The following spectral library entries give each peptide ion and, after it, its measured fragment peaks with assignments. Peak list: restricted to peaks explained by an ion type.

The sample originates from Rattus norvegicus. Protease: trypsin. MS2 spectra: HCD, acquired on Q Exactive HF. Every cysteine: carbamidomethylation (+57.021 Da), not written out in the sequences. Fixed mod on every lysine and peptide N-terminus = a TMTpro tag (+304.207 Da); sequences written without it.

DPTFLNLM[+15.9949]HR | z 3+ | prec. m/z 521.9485
120.081, int 1.000 Imm-F;
157.108, int 0.017 y1-H2O;
158.093, int 0.051 y1-NH3;
171.113, int 0.039 internal-PT-CO;
175.119, int 0.317 y1;
181.097, int 0.023 internal-PT-H2O;
199.108, int 0.013 internal-PT;
200.140, int 0.027 internal-LN-CO;
228.135, int 0.054 internal-LN;
295.152, int 0.067 y2-NH3;
305.215, int 0.103 whole tag;
312.178, int 0.122 y2;
395.215, int 0.103 y3-CH4SO;
420.242, int 0.860 b1;
459.214, int 0.049 y3;
508.300, int 0.117 y4-CH4SO;
517.295, int 0.096 b2;
572.298, int 0.036 y4;
590.347, int 0.073 a3;
600.332, int 0.315 b3-H2O;
618.343, int 0.259 b3;
622.343, int 0.333 y5-CH4SO;
669.314, int 0.013 y5-NH3;
686.341, int 0.085 y5;
735.427, int 0.187 y6-CH4SO;
737.416, int 0.083 a4;
747.400, int 0.024 b4-H2O;
765.411, int 0.093 b4;
799.426, int 0.025 y6;
878.494, int 0.017 b5;
882.495, int 0.089 y7-CH4SO;
983.540, int 0.015 y8-CH4SO;
1030.523, int 0.014 y8-NH3
Estimated confidence: almost certain

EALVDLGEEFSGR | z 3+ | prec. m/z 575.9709
120.081, int 0.232 Imm-F;
143.118, int 0.013 internal-LG-CO;
145.061, int 0.019 internal-SG;
158.092, int 0.138 y1-NH3;
159.076, int 0.072 internal-GE-CO;
171.113, int 0.033 internal-LG;
175.119, int 0.157 y1;
185.165, int 0.020 internal-LV-CO;
187.071, int 0.178 internal-GE;
187.108, int 0.027 internal-VD-CO;
201.123, int 0.194 internal-DL-CO;
207.113, int 0.023 internal-FS-CO;
213.159, int 0.012 internal-LV;
215.103, int 0.102 internal-VD;
215.114, int 0.076 y2-NH3;
229.118, int 0.067 internal-DL;
231.098, int 0.014 internal-EE-CO;
232.140, int 0.086 y2;
235.108, int 0.025 internal-FS;
241.082, int 0.032 internal-EE-H2O;
249.123, int 0.041 internal-EF-CO;
259.092, int 0.047 internal-EE;
259.108, int 0.023 internal-EF-H2O;
277.118, int 0.024 internal-EF;
286.139, int 0.034 internal-DLG;
298.103, int 0.024 internal-GEE-H2O;
300.155, int 0.015 internal-LGE;
302.146, int 0.099 y3-NH3;
305.214, int 0.066 whole tag;
316.114, int 0.108 internal-GEE;
319.172, int 0.145 y3;
328.187, int 0.019 internal-LVD;
406.262, int 0.058 a1;
415.182, int 0.013 internal-DLGE;
434.257, int 0.445 b1;
448.231, int 0.019 y4-H2O;
449.214, int 0.049 y4-NH3;
466.241, int 0.327 y4;
477.299, int 0.093 a2;
487.283, int 0.016 b2-H2O;
505.294, int 1.000 b2;
578.253, int 0.015 y5-NH3;
590.383, int 0.155 a3;
595.283, int 0.267 y5;
600.368, int 0.019 b3-H2O;
618.378, int 0.914 b3;
689.451, int 0.012 a4;
706.315, int 0.047 y6-H2O;
717.446, int 0.109 b4;
724.326, int 0.135 y6;
763.336, int 0.052 y7-H2O;
764.317, int 0.020 y7-NH3;
781.347, int 0.609 y7;
832.473, int 0.508 b5;
894.431, int 0.132 y8;
991.445, int 0.015 y9-H2O;
1009.458, int 0.119 y9
Estimated confidence: almost certain